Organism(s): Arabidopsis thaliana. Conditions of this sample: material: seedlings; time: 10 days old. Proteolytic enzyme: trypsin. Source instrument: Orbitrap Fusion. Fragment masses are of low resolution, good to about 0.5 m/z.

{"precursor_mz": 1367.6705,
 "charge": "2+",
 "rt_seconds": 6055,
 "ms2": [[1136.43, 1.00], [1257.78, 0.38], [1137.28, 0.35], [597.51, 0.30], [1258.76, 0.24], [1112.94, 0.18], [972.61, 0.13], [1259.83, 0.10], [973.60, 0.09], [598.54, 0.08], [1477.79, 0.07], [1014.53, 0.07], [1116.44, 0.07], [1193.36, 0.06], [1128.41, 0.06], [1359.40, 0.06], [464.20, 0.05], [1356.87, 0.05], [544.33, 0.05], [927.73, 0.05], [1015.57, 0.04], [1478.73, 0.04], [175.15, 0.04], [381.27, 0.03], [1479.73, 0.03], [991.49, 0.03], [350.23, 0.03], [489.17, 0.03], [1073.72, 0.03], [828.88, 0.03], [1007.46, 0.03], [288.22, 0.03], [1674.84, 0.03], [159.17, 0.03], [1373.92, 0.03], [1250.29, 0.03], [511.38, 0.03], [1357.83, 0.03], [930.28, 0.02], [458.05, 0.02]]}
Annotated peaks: 175.15 y1 +R, 288.22 y2 +L, 597.51 y5 +PLV, 972.61 y8 +PYD, 1073.72 y9 +T, 1257.78 y11 +PS, 1356.87 y12 +V, 1136.43 y19++, 1193.36 y20++ +N, 350.23 b2 +WY, 464.20 b3 +N, 1007.46 b7, 1477.79 b11, 544.33 b4-NH3, 598.54 y5 M+1, 973.60 y8 M+1, 1258.76 y11 M+1, 1357.83 y12 M+1, 1478.73 b11 M+1
Leading candidate: WYNPPWYNEQVPSTPYDPLVLR
Conf.: high, 99%
Modifications: none
Chemical formula: C131H180N30O35
Calculated mass: 2733.3227 Da
Error: +1.4 ppm
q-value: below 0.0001
Precursor neutral mass: 2733.326 Da
Residues the ladder does not order: W1-Y2, P4-Y7, N8-Q10, P12-S13, P15-D17, P18-V20